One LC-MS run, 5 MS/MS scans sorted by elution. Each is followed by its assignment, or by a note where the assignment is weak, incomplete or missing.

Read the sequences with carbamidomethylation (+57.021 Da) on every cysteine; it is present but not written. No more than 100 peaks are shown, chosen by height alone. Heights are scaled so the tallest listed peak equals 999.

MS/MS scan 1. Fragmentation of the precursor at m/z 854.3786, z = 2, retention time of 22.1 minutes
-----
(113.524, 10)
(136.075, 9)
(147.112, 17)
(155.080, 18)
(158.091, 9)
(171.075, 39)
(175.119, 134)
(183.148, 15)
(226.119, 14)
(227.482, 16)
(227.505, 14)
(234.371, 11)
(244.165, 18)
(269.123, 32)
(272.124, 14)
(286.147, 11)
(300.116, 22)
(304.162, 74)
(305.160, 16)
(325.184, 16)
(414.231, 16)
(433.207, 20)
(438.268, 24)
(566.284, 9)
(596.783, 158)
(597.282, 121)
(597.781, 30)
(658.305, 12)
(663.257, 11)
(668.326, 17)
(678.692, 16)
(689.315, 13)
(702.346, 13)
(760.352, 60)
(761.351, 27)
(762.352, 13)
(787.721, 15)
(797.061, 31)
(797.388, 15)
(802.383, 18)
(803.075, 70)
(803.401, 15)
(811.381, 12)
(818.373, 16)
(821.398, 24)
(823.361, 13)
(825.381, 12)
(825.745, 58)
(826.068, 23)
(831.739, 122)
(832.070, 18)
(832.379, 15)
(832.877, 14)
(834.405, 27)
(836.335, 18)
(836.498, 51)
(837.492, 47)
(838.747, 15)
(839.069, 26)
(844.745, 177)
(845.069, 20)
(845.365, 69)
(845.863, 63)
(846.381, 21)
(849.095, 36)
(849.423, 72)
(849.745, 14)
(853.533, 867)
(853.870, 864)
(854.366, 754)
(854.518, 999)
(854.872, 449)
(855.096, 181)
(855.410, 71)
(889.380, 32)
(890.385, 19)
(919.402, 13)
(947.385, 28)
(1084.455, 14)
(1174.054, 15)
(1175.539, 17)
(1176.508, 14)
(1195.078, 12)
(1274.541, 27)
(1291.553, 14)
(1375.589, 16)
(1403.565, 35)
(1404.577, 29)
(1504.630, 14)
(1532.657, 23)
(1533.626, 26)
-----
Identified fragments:
175.119,y1 +R
304.162,y2 +E
433.207,y3 +E
760.352,y6 +PTE
889.380,y7 +E
596.783,y9 2+ +FR
825.381,y13 2+
155.080,b2 +GP
269.123,b3 +N
818.373,b7
947.385,b8 +E
1274.541,b11 +PTE
1403.565,b12 +E
1532.657,b13 +E
158.091,y1-NH3
286.147,y2-H2O
1175.539,y9-NH3
1375.589,a12
1504.630,a13
845.365,p-NH3 2+
853.870,p 2+
597.282,y9 2+ 13C
597.781,y9 2+ 13C2
761.351,y6 13C
762.352,y6 13C2
845.863,p-NH3 2+ 13C
854.366,p 2+ 13C
854.872,p 2+ 13C2
890.385,y7 13C
1404.577,b12 13C
Rank 1: GPNMDFREPTEEER selected as M+1
Confidence: 99%
Could also be: none

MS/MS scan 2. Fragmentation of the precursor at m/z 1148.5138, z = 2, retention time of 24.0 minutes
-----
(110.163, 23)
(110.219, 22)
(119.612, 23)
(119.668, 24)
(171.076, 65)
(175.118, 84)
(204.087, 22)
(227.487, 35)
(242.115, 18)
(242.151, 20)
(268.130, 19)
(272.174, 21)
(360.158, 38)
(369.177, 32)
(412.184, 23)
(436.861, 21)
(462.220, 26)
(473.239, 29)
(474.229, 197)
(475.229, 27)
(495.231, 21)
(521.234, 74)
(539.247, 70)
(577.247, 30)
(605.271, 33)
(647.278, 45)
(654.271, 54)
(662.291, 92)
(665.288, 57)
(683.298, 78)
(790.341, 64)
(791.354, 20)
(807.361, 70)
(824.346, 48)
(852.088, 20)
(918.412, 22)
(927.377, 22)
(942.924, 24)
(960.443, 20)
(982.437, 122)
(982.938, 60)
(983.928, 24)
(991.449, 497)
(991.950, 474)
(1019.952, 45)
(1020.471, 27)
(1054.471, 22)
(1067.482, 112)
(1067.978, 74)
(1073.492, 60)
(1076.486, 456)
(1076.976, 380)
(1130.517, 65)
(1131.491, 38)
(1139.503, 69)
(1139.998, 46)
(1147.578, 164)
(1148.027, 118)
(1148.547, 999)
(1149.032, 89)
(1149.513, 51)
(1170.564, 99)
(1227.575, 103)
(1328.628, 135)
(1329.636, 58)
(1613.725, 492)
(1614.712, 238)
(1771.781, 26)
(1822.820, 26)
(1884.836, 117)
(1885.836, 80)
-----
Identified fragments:
175.118,y1 +R
474.229,y4 +P[+15.9949]GE
605.271,y5 +M
662.291,y6 +G
790.341,y7 +Q
960.443,y9 +GL
1073.492,y10 +P[+15.9949]
1170.564,y11 +P
1227.575,y12 +G
1328.628,y13 +T
1613.725,y16 +P[+15.9949]GD
807.361,y16 2+
1771.781,y18 +GT
1884.836,y19 +P[+15.9949]
942.924,y19 2+
991.449,y20 2+ +P
1019.952,y21 2+ +G
1076.486,y22 2+ +P[+15.9949]
412.184,b5
683.298,b8 +P[+15.9949]GT
1822.820,b20
982.437,y20-H2O 2+
1067.482,y22-H2O 2+
665.288,b8-H2O
1139.503,p-H2O 2+
171.076,int(P[+15.9949]G)
242.151,int(LQ)
268.130,int(P[+15.9949]GP)
369.177,int(PP[+15.9949]GT)
539.247,int(P[+15.9949]GPP[+15.9949]GT)
475.229,y4 13C
982.938,y20-H2O 2+ 13C
991.950,y20 2+ 13C
1067.978,y22-H2O 2+ 13C
1139.998,p-H2O 2+ 13C
1329.636,y13 13C
1885.836,y19 13C
Rank 1: GSP[+15.9949]GPP[+15.9949]GTP[+15.9949]GDTGPP[+15.9949]GLQGMP[+15.9949]GER
Confidence: 75%
Could also be: another sequence or form 25%

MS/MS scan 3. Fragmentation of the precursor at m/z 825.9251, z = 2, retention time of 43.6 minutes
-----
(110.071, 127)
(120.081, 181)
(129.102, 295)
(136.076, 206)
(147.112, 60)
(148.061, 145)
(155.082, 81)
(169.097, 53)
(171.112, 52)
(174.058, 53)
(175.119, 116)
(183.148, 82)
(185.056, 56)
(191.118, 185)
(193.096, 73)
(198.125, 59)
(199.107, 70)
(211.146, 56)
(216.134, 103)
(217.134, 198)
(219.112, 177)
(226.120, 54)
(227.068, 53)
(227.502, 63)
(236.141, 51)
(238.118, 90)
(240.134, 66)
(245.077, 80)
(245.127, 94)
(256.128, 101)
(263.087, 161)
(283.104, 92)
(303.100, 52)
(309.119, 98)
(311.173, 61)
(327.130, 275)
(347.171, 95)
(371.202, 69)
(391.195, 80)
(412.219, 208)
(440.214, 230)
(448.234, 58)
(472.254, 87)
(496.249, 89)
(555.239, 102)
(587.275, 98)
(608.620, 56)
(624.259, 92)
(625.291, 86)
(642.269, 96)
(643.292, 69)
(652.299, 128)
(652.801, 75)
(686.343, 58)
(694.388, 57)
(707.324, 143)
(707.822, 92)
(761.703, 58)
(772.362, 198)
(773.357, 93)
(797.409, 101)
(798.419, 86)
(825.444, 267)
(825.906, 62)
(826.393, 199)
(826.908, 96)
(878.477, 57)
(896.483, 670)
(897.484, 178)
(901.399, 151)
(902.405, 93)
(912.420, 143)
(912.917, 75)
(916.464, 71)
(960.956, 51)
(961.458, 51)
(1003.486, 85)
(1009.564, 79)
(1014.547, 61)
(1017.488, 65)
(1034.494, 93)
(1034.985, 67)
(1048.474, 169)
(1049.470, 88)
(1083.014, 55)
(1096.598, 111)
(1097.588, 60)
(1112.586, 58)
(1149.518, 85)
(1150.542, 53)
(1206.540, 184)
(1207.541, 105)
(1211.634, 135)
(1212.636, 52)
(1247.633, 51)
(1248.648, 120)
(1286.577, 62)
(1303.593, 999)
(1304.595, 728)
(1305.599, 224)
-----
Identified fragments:
147.112,y1 +K
371.202,y3 +HS
472.254,y4 +T
587.275,y5 +D
686.343,y6 +V
896.483,y8 +PL
1009.564,y9 +L
1096.598,y10 +S
1211.634,y11 +D
327.130,b3 +ET[-18.0106]N
440.214,b4 +L
555.239,b5 +D
642.269,b6 +S
129.102,y1-H2O
216.134,y2-H2O
878.477,y8-H2O
309.119,b3-H2O
624.259,b6-H2O
412.219,a4
311.173,int(T[-18.0106]NL)
110.071,imm(H)
897.484,y8 13C
1212.636,y11 13C
Rank 1: ET[-18.0106]NLDSLPLVDTHSK
Confidence: 60%
Could also be: E[-18.0106]TNLDSLPLVDTHSK 30%
The peaks do not settle the modification site.

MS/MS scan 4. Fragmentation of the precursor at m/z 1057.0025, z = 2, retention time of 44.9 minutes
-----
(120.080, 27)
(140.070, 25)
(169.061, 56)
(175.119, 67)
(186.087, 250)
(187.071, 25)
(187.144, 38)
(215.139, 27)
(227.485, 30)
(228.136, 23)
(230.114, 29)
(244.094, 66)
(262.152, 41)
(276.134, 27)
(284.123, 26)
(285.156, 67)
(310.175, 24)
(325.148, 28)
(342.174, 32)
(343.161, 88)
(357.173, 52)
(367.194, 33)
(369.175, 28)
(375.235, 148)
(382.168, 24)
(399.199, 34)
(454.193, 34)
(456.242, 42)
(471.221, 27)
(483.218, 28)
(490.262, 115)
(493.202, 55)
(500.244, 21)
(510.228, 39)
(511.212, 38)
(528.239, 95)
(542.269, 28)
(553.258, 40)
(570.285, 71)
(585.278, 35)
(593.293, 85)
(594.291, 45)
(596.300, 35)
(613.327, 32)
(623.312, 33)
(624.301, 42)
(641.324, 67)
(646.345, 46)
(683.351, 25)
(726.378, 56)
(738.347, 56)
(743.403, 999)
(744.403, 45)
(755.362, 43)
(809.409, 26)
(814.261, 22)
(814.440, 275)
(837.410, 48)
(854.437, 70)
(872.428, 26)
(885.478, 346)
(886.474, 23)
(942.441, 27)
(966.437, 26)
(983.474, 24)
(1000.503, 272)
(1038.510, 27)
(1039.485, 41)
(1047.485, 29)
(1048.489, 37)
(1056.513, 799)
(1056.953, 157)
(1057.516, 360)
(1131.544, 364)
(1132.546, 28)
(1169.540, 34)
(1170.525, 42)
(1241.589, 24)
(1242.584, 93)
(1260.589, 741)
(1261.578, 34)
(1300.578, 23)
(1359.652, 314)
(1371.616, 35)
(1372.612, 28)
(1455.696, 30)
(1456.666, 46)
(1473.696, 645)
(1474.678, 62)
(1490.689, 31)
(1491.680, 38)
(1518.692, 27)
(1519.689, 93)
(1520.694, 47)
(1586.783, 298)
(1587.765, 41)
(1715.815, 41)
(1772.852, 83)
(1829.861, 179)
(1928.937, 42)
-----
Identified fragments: none
Rank 1: unassigned

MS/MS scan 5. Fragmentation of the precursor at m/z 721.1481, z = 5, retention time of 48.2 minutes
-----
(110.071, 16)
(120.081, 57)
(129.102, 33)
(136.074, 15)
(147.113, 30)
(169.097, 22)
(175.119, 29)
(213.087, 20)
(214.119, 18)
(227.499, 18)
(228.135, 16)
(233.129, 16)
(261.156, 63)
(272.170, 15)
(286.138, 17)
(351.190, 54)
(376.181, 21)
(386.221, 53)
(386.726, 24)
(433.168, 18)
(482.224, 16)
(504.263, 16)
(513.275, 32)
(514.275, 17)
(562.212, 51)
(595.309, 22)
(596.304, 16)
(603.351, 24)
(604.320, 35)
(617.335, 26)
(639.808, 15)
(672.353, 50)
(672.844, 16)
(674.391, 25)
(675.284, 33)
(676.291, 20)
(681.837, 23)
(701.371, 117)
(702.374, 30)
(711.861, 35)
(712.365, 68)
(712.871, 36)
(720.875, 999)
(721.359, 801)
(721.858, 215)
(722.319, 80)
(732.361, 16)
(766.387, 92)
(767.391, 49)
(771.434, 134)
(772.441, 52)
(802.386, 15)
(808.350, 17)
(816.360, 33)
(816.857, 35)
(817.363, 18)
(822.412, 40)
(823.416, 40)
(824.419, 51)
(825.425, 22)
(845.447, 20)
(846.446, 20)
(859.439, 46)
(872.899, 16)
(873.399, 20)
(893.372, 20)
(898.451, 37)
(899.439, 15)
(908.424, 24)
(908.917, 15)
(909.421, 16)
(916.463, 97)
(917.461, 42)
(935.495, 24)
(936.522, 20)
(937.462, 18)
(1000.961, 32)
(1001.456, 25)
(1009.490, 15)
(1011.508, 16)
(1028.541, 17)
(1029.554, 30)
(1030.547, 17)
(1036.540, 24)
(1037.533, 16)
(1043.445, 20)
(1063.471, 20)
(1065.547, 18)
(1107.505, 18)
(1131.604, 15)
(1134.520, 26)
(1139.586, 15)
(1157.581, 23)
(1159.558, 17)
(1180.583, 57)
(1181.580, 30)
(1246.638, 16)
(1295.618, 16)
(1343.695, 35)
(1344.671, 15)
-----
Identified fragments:
175.119,y1 +R
603.351,y5
674.391,y6 +A
771.434,y7 +P
386.221,y7 2+
1028.541,y10 +DAA
1159.558,y11 +M
816.360,b13 2+
872.899,b14 2+ +L
908.424,b15 2+ +A
1000.961,b17 2+ +GQ
1107.505,b19 2+ +VN
1011.508,y10-NH3
286.138,int(AVD)
110.071,imm(H)
120.081,imm(F)
386.726,y7 2+ 13C
772.441,y7 13C
816.857,b13 2+ 13C
817.363,b13 2+ 13C2
873.399,b14 2+ 13C
1001.456,b17 2+ 13C
Rank 1: KNHEEEMKEFSNQLAGQVNVEMDAAPAVDLTR selected as M+1
Confidence: 85%
Could also be: another sequence or form 15%

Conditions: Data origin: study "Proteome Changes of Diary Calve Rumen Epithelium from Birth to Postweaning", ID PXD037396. Biological source: Bos taurus. Conditions of this sample: strain: Holstein; material: rumen epithelium. The proteins had been digested by trypsin. These are HCD spectra acquired on Q Exactive HF.